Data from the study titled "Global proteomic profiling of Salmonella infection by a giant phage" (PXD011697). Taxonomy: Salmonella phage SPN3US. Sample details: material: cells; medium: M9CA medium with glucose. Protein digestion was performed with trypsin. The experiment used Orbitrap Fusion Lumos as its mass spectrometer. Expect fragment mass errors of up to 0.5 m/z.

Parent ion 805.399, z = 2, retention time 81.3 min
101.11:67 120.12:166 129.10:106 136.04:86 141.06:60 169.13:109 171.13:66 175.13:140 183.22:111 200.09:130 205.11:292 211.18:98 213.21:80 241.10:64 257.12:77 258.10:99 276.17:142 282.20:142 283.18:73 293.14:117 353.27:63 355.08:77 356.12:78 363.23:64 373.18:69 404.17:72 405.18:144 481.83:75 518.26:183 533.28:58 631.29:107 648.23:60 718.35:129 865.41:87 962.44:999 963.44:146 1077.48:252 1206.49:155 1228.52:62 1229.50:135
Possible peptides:
1) FGAQEDPFSILTER, 0.99
Formula: C72H108N18O24 | Calculated monoisotopic mass: 1608.7784 Da | Share of listed intensity explained: 60% | Bonds covered: 11 of 13 | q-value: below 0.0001 | Order taken from the database: F1-G2, T12-E13
Peak labels:
175.13  y1
205.11  b2
258.10  b3-H2O
276.17  b3
404.17  b4
405.18  y3
481.83  y8²⁺
518.26  y4
533.28  b5
631.29  y5
648.23  b6
718.35  y6
865.41  y7
962.44  y8
963.44  y8 iso1
1077.48  y9
1206.49  y10